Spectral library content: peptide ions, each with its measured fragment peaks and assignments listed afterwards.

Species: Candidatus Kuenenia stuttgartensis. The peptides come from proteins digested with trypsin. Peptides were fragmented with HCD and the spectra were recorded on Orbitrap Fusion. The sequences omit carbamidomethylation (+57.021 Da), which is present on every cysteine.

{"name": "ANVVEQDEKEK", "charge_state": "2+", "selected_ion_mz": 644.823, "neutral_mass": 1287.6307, "peak_list": [[124.684, 9], [124.743, 8], [124.750, 8], [124.771, 9], [124.774, 9], [132.364, 9], [132.373, 8], [132.428, 9], [132.450, 11], [132.457, 9], [140.750, 8], [140.858, 8], [140.862, 9], [149.987, 8], [150.002, 9], [150.088, 8], [150.100, 11], [160.066, 9], [160.097, 8], [160.165, 9], [160.260, 10], [160.273, 14], [169.062, 12, "b2-NH3"], [171.453, 9], [171.517, 9], [173.472, 21], [178.054, 9], [183.873, 9], [183.972, 9], [183.983, 11], [186.088, 100, "b2"], [197.814, 8], [197.858, 8], [197.863, 9], [210.026, 14], [213.376, 13], [230.594, 9], [230.742, 9], [230.787, 11], [240.136, 10], [250.210, 11], [257.162, 8, "a3"], [272.632, 9], [285.157, 54, "b3"], [297.702, 9], [297.737, 8], [297.978, 10], [326.811, 9], [339.204, 13], [360.578, 9], [384.226, 8, "b4"], [399.530, 9], [404.252, 8, "y3"], [445.173, 8], [502.751, 9, "y8++"], [533.296, 10, "y4"], [552.285, 12, "y9++"], [648.323, 11, "y5"], [735.849, 10], [776.382, 19, "y6"], [887.415, 14, "y7-H2O"], [905.426, 69, "y7"], [1004.494, 82, "y8"], [1103.563, 18, "y9"]]}
Certainty: high, 99%

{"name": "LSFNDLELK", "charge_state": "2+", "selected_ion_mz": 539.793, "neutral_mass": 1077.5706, "peak_list": [[120.082, 43, "immonium F"], [125.108, 5], [128.108, 2], [129.103, 6, "y1-H2O"], [130.087, 5, "y1-NH3"], [147.114, 12, "y1"], [155.119, 7], [173.130, 42, "a2"], [183.114, 3, "b2-H2O"], [201.125, 28, "b2"], [207.114, 15, "internal-SF-CO"], [210.027, 3], [217.098, 3, "internal-SF-H2O"], [229.120, 2, "internal-DL"], [229.156, 3], [230.079, 3, "internal-ND"], [235.109, 5, "internal-SF"], [242.188, 2, "y2-H2O"], [243.135, 4, "internal-LE"], [260.198, 21, "y2"], [262.120, 5, "internal-FN"], [330.183, 4, "b3-H2O"], [343.163, 6, "internal-NDL"], [358.163, 6, "internal-DLE"], [371.231, 11, "y3-H2O"], [377.148, 10, "internal-FND"], [389.242, 14, "y3"], [431.223, 2, "y7-NH3++"], [439.737, 4, "y7++"], [445.211, 4, "b4-NH3"], [446.169, 2], [455.180, 3], [462.237, 3, "b4"], [464.180, 6, "internal-SFND"], [472.206, 11, "internal-NDLE"], [474.165, 2], [490.233, 4, "internal-FNDL"], [502.327, 19, "y4"], [532.243, 2], [542.229, 2], [549.270, 2, "a5"], [559.255, 4, "b5-H2O"], [560.238, 2, "b5-NH3"], [574.254, 2], [577.265, 4, "b5"], [585.291, 3], [591.281, 2], [602.248, 2], [617.354, 22, "y5"], [619.276, 8], [671.271, 2], [688.298, 5], [706.309, 6], [714.372, 8, "y6-NH3"], [731.398, 53, "y6"], [732.361, 2], [742.366, 2], [819.393, 3, "b7"], [861.440, 3, "y7-NH3"], [878.467, 81, "y7"], [947.489, 7, "y8-H2O"], [948.479, 3, "y8-NH3"], [965.500, 100, "y8"], [975.484, 6]]}
Certainty: high, 99%

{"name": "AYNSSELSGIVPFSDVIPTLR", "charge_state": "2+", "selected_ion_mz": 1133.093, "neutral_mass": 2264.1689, "peak_list": [[122.721, 4], [122.733, 4], [130.273, 5], [138.485, 4], [138.488, 4], [138.540, 5], [138.544, 5], [147.563, 4], [147.567, 4], [147.596, 4], [147.601, 4], [147.625, 5], [147.629, 4], [157.565, 5], [157.601, 5], [157.633, 5], [157.650, 4], [168.619, 6], [168.659, 6], [168.694, 5], [173.472, 15], [175.120, 5, "y1"], [178.054, 4], [180.878, 5], [180.883, 4], [180.918, 4], [180.923, 5], [194.525, 5], [194.569, 5], [194.575, 5], [209.776, 5], [209.826, 5], [209.833, 4], [209.857, 4], [226.886, 4], [226.951, 5], [227.025, 4], [235.109, 4, "b2"], [246.260, 4], [293.087, 4], [293.115, 4], [354.648, 4], [354.686, 4], [436.185, 5, "b4"], [437.887, 4], [486.306, 42, "y4"], [599.391, 7, "y5"], [634.250, 7, "b6-H2O"], [652.260, 5, "b6"], [698.458, 11, "y6"], [747.335, 4, "b7-H2O"], [748.317, 5, "b7-NH3"], [765.345, 5, "b7"], [891.390, 5, "b9-H2O"], [900.518, 6, "y8"], [909.398, 5, "b9"], [1022.484, 6, "b10"], [1144.641, 100, "y10"], [1243.709, 42, "y11"], [1356.793, 6, "y12"], [1413.816, 21, "y13"], [1500.848, 22, "y14"], [1613.933, 6, "y15"], [1614.938, 8, "y15 isotope"]]}
Certainty: high, 99%